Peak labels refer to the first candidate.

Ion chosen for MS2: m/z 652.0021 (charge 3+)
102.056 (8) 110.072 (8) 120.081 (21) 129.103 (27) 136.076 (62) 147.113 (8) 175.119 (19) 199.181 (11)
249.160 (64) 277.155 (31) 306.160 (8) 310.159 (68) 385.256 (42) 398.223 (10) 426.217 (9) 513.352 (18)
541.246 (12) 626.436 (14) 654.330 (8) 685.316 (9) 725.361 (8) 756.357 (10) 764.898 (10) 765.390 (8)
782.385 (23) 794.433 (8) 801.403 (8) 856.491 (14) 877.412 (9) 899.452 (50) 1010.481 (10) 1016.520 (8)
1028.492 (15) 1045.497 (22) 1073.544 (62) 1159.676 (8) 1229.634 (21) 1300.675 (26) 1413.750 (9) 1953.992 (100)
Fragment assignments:
175.12: y1
385.26: y3
513.35: y4
626.44: y5
856.49: y7
1016.52: y8
1073.54: y9
1229.63: y11
1300.68: y12
1413.75: y13
764.90: y14²⁺
426.22: b2
541.25: b3
654.33: b4
725.36: b5
782.39: b6
398.22: a2
1953.99: prec
First choice: K(bio)ADLAGVGC(cam)DDIKPLR (0.80)
Measured neutral mass: 1952.984 Da

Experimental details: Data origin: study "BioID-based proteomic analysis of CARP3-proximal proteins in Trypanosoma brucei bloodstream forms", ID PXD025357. The sample is from Trypanosoma brucei. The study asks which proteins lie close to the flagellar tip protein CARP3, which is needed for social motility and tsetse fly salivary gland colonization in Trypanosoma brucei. Conditions of this sample: material: cells; time: bloodstream form. The proteins had been digested by trypsin. Acquisition was done on Q Exactive. The peak lists were processed by MaxQuant, which moves fragments of known charge to their 1+ m/z.